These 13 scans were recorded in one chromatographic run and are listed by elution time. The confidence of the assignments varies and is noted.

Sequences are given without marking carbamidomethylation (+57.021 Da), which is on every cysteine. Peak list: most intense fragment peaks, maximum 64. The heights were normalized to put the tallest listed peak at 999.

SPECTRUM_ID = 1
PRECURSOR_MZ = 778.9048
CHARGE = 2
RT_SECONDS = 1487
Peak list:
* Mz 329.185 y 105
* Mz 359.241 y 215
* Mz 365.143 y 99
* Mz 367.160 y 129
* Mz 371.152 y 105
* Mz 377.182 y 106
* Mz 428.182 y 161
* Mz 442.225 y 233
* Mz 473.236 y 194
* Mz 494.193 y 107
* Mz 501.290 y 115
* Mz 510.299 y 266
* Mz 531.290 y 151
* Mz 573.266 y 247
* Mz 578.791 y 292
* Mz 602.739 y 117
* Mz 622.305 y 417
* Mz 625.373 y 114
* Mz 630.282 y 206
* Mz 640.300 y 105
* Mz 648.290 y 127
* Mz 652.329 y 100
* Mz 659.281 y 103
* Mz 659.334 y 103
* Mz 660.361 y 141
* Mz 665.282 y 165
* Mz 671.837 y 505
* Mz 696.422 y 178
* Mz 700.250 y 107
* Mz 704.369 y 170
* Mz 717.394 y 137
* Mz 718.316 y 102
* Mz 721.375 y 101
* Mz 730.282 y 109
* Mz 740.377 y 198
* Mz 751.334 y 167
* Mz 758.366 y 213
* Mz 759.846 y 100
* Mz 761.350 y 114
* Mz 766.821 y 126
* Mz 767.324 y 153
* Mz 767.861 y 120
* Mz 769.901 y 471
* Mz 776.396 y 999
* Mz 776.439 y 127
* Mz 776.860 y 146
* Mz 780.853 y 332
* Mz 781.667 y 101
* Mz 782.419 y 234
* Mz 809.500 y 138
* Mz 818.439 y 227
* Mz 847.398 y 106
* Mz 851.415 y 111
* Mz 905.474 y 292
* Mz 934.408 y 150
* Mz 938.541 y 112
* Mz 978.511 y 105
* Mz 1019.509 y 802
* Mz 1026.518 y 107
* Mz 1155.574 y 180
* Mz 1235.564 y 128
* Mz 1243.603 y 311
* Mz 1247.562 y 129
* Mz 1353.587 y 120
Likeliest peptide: TIVSHNSTSVGDALR
Probability: 99%
Could also be: none close
Chemical formula: C64H109N21O24 | Backbone bonds with an ion: 9 of 14 | Precursor neutral mass: 1555.795 Da
Interpreted peaks: y3 359.241, y5 531.290, y7 717.394, y8 818.439, y9 905.474, y10 1019.509, y11^2 578.791, y12 1243.603, y12^2 622.305, y13^2 671.837, b6 652.329, b10 1026.518, b7-H2O 721.375, parent-H2O^2 769.901

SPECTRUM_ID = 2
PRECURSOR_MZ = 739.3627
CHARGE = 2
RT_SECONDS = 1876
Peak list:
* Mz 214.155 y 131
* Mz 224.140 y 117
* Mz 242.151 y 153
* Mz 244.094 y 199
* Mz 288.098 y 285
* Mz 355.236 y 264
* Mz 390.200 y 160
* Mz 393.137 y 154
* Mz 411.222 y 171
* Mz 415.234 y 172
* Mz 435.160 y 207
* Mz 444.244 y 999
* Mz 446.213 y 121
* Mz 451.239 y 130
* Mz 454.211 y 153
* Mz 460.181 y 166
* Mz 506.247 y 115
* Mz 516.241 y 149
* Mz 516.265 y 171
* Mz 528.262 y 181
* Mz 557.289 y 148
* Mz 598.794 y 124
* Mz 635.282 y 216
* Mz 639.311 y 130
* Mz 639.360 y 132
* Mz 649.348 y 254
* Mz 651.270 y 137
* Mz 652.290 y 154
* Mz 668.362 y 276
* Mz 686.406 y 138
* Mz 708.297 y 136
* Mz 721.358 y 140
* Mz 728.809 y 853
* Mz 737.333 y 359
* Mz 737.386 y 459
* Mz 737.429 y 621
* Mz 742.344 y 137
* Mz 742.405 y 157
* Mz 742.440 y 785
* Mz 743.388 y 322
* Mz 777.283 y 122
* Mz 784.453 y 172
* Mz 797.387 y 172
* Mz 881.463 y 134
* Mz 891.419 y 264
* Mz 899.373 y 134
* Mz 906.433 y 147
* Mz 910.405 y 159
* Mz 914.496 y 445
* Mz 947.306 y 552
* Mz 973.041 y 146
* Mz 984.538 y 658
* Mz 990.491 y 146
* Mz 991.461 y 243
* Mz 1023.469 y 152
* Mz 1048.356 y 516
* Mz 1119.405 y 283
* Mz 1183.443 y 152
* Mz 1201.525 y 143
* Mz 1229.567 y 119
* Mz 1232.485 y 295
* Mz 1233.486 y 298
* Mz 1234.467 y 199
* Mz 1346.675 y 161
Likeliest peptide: MSSSTAEVQLPAEK
Probability: 90%
Could also be: none close
Chemical formula: C61H104N16O24S | Backbone bonds with an ion: 4 of 13 | Precursor neutral mass: 1476.711 Da
Interpreted peaks: y4 444.244, y7 784.453, y9 984.538, y13 1346.675, y6-NH3 668.362, b3-H2O 288.098

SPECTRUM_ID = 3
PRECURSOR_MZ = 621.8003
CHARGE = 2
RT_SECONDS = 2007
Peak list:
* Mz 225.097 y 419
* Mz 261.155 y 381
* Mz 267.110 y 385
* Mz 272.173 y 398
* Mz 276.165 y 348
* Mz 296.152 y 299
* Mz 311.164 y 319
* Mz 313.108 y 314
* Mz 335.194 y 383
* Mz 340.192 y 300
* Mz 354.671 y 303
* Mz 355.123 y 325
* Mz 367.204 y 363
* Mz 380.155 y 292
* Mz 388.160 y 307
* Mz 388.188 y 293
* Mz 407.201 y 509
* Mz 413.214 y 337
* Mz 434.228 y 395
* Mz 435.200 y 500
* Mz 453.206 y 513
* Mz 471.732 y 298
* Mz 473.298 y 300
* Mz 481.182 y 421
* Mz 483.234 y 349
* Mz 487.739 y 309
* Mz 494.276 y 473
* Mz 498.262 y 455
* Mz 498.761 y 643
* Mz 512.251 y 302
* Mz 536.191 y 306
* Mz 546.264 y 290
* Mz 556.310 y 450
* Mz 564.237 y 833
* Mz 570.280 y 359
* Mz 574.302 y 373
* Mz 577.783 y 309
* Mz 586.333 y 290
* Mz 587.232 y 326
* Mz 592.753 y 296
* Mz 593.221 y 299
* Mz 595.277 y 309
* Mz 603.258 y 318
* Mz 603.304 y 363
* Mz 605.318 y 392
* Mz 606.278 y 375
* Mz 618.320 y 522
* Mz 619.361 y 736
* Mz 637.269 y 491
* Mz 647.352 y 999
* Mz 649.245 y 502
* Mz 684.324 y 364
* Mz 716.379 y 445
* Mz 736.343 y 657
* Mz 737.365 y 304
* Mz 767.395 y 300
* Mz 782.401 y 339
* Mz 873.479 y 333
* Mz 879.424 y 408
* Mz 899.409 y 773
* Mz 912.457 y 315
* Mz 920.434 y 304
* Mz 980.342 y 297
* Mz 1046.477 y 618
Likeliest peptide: VPFYVTCSNR
Probability: 90%
Could also be: none close
Chemical formula: C55H83N15O16S | Backbone bonds with an ion: 4 of 9 | Precursor neutral mass: 1241.586 Da
Interpreted peaks: y5 637.269, y6 736.343, y7 899.409, y8 1046.477

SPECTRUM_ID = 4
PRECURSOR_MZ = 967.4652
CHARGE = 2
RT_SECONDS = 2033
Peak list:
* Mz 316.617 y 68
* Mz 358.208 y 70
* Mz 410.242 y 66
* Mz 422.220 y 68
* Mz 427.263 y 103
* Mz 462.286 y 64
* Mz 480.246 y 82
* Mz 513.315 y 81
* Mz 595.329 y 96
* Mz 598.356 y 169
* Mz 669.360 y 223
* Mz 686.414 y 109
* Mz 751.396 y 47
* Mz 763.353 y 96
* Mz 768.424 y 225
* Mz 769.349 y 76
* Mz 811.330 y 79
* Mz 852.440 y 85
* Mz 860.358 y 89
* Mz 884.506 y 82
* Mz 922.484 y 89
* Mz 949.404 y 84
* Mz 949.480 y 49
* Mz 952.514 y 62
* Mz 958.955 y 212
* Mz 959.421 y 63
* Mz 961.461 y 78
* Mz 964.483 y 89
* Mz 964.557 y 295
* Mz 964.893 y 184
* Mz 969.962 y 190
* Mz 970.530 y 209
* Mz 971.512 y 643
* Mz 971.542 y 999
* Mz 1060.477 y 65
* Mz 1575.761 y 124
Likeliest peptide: DDKKEEDLSEEDLQLK
Probability: 90%
Could also be: none close
Chemical formula: C80H132N20O35 | Backbone bonds with an ion: 4 of 15 | Precursor neutral mass: 1932.916 Da
Interpreted peaks: y13 1575.761, y14^2 852.440, b7 860.358, b9 1060.477, y5-H2O 598.356, parent-NH3^2 958.955

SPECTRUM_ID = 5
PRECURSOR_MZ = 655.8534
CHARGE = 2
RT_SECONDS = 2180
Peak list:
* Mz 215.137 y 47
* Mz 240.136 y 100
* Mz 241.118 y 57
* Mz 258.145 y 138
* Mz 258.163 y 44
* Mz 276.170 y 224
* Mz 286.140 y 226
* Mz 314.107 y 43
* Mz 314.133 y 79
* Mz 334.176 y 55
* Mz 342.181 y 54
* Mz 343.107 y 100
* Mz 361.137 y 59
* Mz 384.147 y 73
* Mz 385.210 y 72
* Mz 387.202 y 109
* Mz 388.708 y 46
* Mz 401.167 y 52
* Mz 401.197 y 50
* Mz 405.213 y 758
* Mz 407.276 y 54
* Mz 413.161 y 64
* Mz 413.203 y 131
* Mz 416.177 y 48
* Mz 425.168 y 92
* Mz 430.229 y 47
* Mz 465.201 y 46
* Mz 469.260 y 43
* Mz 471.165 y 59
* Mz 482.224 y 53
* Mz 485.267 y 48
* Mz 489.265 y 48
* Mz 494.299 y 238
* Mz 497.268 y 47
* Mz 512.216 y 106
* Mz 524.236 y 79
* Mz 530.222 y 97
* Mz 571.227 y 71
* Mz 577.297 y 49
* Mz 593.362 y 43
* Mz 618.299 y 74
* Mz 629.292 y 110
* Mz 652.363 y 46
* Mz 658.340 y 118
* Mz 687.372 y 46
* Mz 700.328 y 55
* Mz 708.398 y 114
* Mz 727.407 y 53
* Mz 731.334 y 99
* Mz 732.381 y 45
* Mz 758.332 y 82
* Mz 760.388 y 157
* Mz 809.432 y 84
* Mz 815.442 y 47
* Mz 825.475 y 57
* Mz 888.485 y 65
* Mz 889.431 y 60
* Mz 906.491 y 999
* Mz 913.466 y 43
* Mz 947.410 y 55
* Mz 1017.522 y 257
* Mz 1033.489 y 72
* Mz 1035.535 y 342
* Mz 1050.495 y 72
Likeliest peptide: FKEPTDVSFIK
Probability: 99%
Could also be: none close
Chemical formula: C62H95N13O18 | Backbone bonds with an ion: 6 of 10 | Precursor neutral mass: 1309.692 Da
Interpreted peaks: y4 494.299, y5 593.362, y6 708.398, y7 809.432, y8 906.491, y9 1035.535, b2 276.170, b3 405.213, y8-H2O 888.485, y9-H2O 1017.522, b2-H2O 258.163, b3-H2O 387.202, b6-H2O 700.328, b9-H2O 1033.489, int. KE-H2O 240.136, int. KE 258.145, int. PTD 314.133, int. VSF 334.176, int. PTDV 413.203

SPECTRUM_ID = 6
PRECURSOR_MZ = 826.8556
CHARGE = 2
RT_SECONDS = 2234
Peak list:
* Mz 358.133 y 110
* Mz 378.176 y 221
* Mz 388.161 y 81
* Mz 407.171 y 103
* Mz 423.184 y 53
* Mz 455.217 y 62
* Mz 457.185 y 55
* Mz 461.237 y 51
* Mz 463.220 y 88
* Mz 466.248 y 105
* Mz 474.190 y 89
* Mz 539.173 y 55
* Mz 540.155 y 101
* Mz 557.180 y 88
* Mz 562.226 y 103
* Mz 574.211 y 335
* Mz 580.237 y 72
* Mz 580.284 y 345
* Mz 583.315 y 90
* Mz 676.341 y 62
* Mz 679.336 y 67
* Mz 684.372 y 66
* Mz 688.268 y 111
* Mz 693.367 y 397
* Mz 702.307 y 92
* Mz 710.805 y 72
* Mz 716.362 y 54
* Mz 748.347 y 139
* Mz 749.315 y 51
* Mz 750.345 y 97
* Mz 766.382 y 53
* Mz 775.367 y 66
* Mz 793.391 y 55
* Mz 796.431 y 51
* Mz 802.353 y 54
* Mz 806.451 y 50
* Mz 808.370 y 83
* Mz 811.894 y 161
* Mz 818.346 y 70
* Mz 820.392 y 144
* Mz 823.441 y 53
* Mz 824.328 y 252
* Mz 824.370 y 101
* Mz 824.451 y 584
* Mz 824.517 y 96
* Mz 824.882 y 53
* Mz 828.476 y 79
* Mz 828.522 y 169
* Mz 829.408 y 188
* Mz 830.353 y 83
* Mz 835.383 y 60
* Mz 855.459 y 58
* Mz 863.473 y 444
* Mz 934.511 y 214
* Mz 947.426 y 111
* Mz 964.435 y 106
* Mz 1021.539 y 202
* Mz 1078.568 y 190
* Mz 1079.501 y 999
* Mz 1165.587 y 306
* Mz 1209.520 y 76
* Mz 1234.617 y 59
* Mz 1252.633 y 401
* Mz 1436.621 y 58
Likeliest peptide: SENNEPFSGLDGGDSK
Probability: 90%
Could also be: none close
Chemical formula: C67H101N19O30 | Backbone bonds with an ion: 5 of 15 | Precursor neutral mass: 1651.697 Da
Interpreted peaks: y5 463.220, y8 748.347, y9 835.383, y11 1079.501, y14 1436.621, b5 574.211, b7 818.346, y10-H2O 964.435, b5-NH3 557.180, int. ENN 358.133

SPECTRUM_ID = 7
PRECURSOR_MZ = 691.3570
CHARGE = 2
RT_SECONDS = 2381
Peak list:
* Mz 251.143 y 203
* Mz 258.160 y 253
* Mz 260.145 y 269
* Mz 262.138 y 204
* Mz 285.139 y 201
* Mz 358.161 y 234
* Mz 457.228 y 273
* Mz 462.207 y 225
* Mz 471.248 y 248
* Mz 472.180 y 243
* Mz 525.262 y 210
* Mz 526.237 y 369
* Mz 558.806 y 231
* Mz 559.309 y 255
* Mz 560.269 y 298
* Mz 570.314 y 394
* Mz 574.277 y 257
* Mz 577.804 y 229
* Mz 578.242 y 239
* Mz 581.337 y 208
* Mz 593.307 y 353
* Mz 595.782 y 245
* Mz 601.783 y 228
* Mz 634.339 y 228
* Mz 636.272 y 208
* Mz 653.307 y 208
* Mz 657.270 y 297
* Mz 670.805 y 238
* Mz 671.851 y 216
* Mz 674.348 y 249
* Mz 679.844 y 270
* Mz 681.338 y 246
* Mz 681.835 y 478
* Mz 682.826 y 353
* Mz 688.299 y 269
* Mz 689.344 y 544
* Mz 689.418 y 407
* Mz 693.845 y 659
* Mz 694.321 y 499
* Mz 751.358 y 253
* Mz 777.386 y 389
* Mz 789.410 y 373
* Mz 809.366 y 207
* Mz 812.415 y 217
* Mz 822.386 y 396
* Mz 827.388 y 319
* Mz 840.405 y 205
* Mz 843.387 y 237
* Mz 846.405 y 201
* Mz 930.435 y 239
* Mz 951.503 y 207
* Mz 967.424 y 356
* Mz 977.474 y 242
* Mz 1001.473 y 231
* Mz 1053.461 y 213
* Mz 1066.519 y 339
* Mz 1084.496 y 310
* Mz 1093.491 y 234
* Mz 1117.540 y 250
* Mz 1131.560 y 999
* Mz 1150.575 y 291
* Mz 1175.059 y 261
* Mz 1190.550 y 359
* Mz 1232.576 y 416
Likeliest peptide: HLDNLLLTDDGR
Probability: 90%
Could also be: none close
Chemical formula: C58H96N18O21 | Backbone bonds with an ion: 3 of 11 | Precursor neutral mass: 1380.699 Da
Interpreted peaks: y7 789.410, y10 1131.560, b5 593.307, b10 1150.575, b4-H2O 462.207, b11-NH3 1190.550, b11-NH3^2 595.782

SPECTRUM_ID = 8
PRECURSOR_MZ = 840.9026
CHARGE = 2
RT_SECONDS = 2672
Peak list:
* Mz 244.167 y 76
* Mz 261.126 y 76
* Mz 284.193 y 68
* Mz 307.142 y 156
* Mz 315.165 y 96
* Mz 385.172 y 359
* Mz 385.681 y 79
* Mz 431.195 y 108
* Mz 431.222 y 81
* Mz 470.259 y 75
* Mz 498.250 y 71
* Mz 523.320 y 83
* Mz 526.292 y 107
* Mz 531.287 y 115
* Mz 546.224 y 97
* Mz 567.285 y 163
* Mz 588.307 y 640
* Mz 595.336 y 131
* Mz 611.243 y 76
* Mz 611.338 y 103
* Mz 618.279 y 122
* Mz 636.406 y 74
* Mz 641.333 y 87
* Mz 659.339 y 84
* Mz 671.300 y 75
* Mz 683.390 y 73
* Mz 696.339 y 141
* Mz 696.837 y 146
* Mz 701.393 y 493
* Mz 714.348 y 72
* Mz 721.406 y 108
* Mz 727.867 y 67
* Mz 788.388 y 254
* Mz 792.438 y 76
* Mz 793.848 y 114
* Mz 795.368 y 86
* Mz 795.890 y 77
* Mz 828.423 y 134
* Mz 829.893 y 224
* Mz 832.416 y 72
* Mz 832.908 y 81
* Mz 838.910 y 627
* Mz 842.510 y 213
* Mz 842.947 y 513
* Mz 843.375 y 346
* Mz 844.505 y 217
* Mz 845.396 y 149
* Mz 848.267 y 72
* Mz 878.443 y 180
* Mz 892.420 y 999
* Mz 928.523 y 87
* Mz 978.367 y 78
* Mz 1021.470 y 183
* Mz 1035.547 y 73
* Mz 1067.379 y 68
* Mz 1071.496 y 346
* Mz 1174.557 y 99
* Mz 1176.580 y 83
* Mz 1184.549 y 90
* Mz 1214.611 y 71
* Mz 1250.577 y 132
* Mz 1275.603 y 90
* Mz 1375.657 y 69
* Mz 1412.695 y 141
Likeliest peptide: MGELDEKPFLDVCK
Probability: 90%
Could also be: none close
Chemical formula: C73H117N17O24S2 | Backbone bonds with an ion: 5 of 13 | Precursor neutral mass: 1679.791 Da
Interpreted peaks: y2 307.142, y7 878.443, b4 431.195, b5 546.224, b11 1275.603

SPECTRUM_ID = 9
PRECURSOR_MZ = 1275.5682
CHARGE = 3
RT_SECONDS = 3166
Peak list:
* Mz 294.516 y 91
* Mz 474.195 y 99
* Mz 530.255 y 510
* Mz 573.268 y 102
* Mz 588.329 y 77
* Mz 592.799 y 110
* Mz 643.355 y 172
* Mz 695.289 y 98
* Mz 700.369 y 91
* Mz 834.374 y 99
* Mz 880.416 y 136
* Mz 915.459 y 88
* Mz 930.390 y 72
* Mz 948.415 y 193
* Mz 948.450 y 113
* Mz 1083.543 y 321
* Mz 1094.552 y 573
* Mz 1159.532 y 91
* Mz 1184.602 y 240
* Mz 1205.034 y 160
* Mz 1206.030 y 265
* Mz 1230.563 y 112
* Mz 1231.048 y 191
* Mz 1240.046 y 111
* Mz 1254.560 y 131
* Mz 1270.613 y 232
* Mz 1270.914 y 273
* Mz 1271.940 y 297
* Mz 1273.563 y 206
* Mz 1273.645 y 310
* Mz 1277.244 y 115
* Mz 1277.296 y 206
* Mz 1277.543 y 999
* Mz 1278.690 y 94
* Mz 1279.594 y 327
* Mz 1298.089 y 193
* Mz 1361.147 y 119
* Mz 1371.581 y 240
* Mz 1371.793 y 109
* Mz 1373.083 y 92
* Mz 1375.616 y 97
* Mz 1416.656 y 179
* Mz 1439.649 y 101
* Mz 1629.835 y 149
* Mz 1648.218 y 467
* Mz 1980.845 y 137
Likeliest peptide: ATDWVFNNPNASVSDM[Oxidation]DVSSSNSAQTPAQSGLPDGGGK
Probability: 90%
Could also be: none close
Chemical formula: C158H242N46O63S | Backbone bonds with an ion: 13 of 37 | Precursor neutral mass: 3823.683 Da
Interpreted peaks: y6 530.255, y8 700.369, y10 915.459, y12 1083.543, y13 1184.602, y13^2 592.799, y25^2 1205.034, y26^2 1254.560, y27^2 1298.089, b4 474.195, b5 573.268, b7 834.374, b8 948.415, b10 1159.532, b11 1230.563, b13 1416.656

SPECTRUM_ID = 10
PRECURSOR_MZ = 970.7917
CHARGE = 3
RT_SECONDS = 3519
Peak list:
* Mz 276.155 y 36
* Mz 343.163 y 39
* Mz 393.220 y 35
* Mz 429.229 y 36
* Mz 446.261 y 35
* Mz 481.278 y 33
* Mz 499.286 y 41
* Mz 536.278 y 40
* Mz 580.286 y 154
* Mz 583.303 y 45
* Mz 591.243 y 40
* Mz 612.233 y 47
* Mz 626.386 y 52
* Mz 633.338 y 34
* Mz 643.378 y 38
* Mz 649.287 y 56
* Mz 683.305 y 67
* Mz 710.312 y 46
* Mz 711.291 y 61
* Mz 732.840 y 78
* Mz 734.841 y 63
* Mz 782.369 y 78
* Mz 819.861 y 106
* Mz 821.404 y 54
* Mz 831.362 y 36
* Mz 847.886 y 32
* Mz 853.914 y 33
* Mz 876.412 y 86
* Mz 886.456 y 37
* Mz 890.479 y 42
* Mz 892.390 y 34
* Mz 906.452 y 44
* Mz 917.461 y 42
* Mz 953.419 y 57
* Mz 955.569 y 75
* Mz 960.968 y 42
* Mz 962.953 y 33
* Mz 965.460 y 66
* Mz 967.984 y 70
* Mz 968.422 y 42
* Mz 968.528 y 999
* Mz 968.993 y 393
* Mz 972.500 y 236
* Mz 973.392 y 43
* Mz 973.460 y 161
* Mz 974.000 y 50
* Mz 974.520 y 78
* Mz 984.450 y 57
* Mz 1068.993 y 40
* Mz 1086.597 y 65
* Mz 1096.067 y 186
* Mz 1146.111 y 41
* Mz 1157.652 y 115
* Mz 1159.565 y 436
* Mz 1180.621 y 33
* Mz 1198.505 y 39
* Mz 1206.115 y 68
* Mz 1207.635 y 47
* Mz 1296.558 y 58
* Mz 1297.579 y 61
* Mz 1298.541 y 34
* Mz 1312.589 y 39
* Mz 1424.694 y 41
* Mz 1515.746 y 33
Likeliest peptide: AYFFHGSSGENVVAGDIPADMEGLVAEK
Probability: 60%
Could also be: none of these, 40%
Precursor neutral mass: 2909.353 Da
Interpreted peaks: y2 276.155, y4 446.261, y11 1159.565, y11^2 580.286, y15 1515.746, b12 1296.558, b16^2 819.861, b17^2 876.412, y4-NH3 429.229, y9-H2O 973.460, int. ENV 343.163

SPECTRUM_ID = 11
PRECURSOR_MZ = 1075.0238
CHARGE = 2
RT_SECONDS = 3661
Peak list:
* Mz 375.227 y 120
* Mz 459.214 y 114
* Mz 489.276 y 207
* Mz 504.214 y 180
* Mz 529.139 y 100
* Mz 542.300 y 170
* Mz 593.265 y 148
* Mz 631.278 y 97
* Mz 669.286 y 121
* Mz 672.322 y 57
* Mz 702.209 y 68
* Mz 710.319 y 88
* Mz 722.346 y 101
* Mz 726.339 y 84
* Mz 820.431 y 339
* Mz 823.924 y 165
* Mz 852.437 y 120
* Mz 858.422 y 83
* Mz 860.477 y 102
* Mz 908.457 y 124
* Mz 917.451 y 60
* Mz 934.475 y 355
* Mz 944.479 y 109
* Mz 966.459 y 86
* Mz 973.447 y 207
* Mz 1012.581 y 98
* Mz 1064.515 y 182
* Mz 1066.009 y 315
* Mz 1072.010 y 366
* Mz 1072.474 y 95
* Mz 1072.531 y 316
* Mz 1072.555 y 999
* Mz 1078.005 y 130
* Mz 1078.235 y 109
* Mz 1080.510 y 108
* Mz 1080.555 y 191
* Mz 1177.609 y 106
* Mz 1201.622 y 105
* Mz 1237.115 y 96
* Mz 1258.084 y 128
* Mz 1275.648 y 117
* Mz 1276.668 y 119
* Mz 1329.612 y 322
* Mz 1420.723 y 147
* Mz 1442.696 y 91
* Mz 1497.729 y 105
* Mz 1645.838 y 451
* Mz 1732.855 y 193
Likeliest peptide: MGDLSPSWVLENPAYQVSR
Probability: 90%
Could also be: none close
Chemical formula: C95H145N25O30S | Backbone bonds with an ion: 8 of 18 | Precursor neutral mass: 2148.033 Da
Interpreted peaks: y4 489.276, y7 820.431, y8 934.475, y11 1275.648, y14 1645.838, y15 1732.855, b5 504.214, b9 973.447, b12 1329.612, b14 1497.729, y8-NH3 917.451, y15-NH3^2 858.422, parent-H2O^2 1066.009

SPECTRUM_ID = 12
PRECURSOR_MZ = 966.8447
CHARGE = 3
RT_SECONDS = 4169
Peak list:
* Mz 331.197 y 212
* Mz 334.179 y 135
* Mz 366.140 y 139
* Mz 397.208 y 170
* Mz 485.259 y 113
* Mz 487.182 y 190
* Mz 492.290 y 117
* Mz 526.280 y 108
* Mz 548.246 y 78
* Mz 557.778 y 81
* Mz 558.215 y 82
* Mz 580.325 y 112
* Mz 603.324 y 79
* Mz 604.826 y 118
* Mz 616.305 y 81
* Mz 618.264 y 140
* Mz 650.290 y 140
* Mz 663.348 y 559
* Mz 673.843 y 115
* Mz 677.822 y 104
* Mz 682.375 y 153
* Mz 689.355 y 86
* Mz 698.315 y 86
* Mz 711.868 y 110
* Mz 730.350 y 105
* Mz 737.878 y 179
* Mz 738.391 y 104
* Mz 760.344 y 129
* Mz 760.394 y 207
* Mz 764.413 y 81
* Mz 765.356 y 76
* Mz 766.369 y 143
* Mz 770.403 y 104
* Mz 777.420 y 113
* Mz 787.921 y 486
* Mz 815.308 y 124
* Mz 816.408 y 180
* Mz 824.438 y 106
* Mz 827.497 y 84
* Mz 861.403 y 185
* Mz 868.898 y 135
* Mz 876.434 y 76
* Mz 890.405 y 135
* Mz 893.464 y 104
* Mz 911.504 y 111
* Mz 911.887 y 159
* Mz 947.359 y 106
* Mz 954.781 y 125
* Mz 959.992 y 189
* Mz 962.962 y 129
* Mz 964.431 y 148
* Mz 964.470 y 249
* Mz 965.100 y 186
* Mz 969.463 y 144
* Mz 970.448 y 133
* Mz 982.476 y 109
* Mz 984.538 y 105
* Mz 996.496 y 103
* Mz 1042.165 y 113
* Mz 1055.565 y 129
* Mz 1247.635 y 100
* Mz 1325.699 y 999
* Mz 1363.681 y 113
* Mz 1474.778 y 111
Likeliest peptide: [Gln->pyro-Glu]-QGVPSINRPSLDVQVPLGELLNEEPSK
Probability: 60%
Could also be: none of these, 40%
Precursor neutral mass: 2897.512 Da
Interpreted peaks: y3 331.197, y7 816.408, y12 1325.699, y12^2 663.348, b12 1247.635, b14 1474.778, b14^2 737.878, int. PLGE 397.208

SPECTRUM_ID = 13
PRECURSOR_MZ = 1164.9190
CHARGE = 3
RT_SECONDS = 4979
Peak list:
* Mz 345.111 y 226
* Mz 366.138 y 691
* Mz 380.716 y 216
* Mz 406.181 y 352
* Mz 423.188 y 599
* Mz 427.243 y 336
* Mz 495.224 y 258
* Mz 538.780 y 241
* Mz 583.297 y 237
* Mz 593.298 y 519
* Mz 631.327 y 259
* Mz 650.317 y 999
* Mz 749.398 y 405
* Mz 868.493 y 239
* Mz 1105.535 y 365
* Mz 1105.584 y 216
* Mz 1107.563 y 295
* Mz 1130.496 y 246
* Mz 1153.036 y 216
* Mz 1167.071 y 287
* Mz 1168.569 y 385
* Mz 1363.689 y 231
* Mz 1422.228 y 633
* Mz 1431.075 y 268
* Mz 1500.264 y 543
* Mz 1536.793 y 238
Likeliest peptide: FYDALANQLVNQGHVLDLFASALDQVGVAEM[Oxidation]K
Probability: 60%
Could also be: none of these, 40%
Precursor neutral mass: 3491.735 Da
Interpreted peaks: y3 423.188, y5 593.298, y6 650.317, y7 749.398, y10 1105.535, b26^2 1422.228, b28^2 1500.264, b25-H2O^2 1363.689

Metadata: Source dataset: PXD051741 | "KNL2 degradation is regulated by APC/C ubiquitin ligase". Species of origin: Arabidopsis thaliana. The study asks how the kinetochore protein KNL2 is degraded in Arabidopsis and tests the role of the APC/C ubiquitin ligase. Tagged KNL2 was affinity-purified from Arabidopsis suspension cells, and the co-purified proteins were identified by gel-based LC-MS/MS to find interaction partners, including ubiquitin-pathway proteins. Recorded for this sample: extract: IgG bead affinity purification, in-gel tryptic digest. Digestion: trypsin. Measurements were performed with maXis as the instrument.